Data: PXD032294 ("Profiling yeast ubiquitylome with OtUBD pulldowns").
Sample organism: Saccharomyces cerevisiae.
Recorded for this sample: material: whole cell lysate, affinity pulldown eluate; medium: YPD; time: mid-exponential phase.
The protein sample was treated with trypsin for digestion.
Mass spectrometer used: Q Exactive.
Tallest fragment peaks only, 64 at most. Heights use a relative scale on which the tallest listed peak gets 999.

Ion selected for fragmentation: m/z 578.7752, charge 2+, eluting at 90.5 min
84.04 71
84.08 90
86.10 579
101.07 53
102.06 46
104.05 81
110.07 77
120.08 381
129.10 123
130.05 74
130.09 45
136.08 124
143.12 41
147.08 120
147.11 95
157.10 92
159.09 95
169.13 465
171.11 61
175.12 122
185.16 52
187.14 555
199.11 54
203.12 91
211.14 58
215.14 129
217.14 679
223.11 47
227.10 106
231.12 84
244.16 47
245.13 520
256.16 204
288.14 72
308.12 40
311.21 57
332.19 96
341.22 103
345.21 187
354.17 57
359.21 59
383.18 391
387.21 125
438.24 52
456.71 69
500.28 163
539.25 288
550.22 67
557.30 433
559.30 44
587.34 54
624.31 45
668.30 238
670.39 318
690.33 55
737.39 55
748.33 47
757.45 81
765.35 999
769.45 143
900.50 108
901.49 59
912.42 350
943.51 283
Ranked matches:
* LMFPEGSGYR [near certain]
Chemical formula: C52H77N13O15S
Error: -2.1 ppm
Share of listed intensity explained: 49%
Backbone bonds with an ion: 5 of 9
Protein: Uncharacterized protein YOL098C (YOL098C, Q12496)
Protein positions: 172-181
Organism: Saccharomyces cerevisiae
Measured neutral mass: 1155.536 Da
Order not shown by the fragments: L1-M2, G6-Y9
Peak assignments:
imm(E-H2O) 84.04
imm(L/I) 86.10
imm(E) 102.06
imm(M) 104.05
imm(F) 120.08
imm(Y) 136.08
y1 175.12
PE-CO internal 199.11
a2 217.14
PE internal 227.10
b2 245.13
SGY internal 308.12
y7 2+ 383.18
y8 2+ 456.71
y5 539.25
y6 668.30
y7-NH3 748.33
y7 765.35
y8 912.42
Probable co-eluting peptide: VGVMVLGPAGAGK, charge 2, m/z 578.33; its peaks: y1 147.11, b2 157.10, b3 256.16, y4 332.19, b4 387.21, y6 500.28, y7 557.30, y8 670.39, y9 769.45